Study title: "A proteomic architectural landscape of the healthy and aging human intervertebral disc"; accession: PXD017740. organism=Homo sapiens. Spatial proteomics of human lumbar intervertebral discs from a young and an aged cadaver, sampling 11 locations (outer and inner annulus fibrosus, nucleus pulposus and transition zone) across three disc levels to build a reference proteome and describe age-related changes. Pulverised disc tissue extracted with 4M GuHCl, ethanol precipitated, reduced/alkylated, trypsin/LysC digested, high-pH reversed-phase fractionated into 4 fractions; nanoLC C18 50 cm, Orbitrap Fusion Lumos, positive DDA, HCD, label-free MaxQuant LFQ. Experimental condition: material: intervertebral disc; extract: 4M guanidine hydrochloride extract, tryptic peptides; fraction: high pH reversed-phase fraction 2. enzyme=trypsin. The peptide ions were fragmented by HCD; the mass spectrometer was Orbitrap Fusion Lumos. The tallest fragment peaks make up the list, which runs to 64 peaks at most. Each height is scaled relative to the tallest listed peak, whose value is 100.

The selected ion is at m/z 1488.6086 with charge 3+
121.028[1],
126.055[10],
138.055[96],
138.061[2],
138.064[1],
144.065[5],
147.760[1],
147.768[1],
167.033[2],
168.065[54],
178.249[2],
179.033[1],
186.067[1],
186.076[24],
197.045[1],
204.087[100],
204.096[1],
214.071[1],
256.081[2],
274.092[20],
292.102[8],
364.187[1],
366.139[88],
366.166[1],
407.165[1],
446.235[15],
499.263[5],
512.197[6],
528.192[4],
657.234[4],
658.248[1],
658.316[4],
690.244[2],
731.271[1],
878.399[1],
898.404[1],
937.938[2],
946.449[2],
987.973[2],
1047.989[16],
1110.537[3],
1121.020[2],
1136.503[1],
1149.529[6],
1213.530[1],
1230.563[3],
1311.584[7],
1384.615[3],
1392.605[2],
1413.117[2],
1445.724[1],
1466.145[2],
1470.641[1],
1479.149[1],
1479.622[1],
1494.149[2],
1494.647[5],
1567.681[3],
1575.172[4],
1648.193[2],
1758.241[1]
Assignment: TVYVHANQTGYPDPSSR with an N-glycan of about 2571 Da, composition not settled, taking the precursor as the M+1 isotope peak [strong, 90%]
Measured neutral mass: 4462.804 Da
Matched peaks:
- 138.055: HexNAc fragment oxonium
- 144.065: HexNAc fragment oxonium
- 168.065: HexNAc-2H2O oxonium
- 186.076: HexNAc-H2O oxonium
- 204.087: HexNAc oxonium
- 274.092: NeuAc-H2O oxonium
- 292.102: NeuAc oxonium
- 364.187: b3
- 366.139: HexHexNAc oxonium
- 446.235: y4
- 499.263: internal VYVH
- 512.197: HexHexNAcFuc oxonium
- 528.192: Hex2HexNAc oxonium
- 657.234: HexHexNAcNeuAc oxonium
- 658.316: y6
- 878.399: y8
- 946.449: Y0 2+
- 1047.989: Y1 2+
- 1121.020: Y1+Fuc 2+
- 1149.529: Y2 2+
- 1230.563: Y3 2+
- 1311.584: Y4 2+
- 1392.605: Y5 2+